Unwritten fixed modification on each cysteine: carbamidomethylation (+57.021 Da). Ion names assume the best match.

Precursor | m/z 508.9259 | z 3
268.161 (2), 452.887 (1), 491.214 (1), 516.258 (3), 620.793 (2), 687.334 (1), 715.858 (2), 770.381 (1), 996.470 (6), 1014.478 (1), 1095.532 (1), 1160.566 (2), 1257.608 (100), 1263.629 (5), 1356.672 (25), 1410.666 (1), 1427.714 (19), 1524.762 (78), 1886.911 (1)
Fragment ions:
- y4, 491.214
- y6, 687.334
- y9++, 516.258
- y10, 1160.566
- y11, 1257.608
- y12, 1356.672
- y13, 1427.714
- b3, 268.161
- b12, 1263.629
- y9-NH3, 1014.478
- y11-NH3++, 620.793
- y13-NH3, 1410.666
- parent, 1524.762
Call: PAVPETSRPVNDSR (prob. 0.99)
PTMs: none
Theoretical neutral mass: 1523.7692 Da
Backbone bonds with an ion: 8 of 13
Protein's organism: Periconia digitata

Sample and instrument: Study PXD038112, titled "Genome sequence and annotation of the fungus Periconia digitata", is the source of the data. This sample is of Periconia digitata origin. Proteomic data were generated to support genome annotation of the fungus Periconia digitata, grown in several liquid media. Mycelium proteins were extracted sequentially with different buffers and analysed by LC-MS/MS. Recorded for this sample: strain: Y3 (CNCM I-4278); material: mycelium. Digestion enzyme: trypsin. The instrument used was timsTOF Pro.